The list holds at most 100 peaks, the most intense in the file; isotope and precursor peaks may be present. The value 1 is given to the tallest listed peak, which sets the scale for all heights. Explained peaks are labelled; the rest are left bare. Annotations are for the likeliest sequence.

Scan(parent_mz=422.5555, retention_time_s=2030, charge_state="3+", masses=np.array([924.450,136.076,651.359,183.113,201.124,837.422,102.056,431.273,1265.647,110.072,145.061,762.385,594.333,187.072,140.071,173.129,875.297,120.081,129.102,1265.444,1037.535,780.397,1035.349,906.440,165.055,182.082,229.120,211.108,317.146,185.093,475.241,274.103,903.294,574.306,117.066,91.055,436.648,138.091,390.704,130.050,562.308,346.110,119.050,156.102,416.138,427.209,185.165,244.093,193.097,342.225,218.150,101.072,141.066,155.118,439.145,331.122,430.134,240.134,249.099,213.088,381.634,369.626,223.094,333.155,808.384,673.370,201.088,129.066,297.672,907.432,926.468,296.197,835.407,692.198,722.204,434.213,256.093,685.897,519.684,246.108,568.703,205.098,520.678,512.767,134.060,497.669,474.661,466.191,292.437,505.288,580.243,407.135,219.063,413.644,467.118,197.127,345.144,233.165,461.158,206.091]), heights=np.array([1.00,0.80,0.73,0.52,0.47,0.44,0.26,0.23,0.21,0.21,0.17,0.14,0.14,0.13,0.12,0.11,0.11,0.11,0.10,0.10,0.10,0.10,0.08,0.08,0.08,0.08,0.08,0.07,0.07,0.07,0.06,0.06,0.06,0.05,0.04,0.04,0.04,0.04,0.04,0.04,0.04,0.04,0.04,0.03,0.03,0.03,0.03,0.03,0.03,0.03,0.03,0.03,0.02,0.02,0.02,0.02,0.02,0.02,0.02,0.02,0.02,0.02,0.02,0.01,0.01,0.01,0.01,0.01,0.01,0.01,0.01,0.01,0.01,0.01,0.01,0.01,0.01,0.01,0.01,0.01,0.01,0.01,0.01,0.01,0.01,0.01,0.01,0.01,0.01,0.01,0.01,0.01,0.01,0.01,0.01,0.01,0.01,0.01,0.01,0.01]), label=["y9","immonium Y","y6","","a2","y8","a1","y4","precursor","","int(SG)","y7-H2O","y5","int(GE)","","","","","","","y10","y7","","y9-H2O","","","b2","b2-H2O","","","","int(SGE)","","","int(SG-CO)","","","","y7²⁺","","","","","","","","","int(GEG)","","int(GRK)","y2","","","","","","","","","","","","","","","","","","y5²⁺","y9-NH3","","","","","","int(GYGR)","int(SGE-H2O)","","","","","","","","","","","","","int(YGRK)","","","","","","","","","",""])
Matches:
- EVISGEGYGRKA - very high, 99%
Modified residues: none
Monoisotopic mass: 1264.6412 Da
Precursor mass error: +2.8 ppm
Explained intensity: 65%
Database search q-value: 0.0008
Observed mass: 1264.645 Da
Stretches of unproven order: E1-V2, G9-R10, K11-A12

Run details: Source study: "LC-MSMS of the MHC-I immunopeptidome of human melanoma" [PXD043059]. Organism of origin: Homo sapiens. Experimental condition: extract: MHC class I immunoprecipitated peptides. Digestion: none; peptides measured without protease treatment. The mass spectrometer used for acquisition was orbitrap.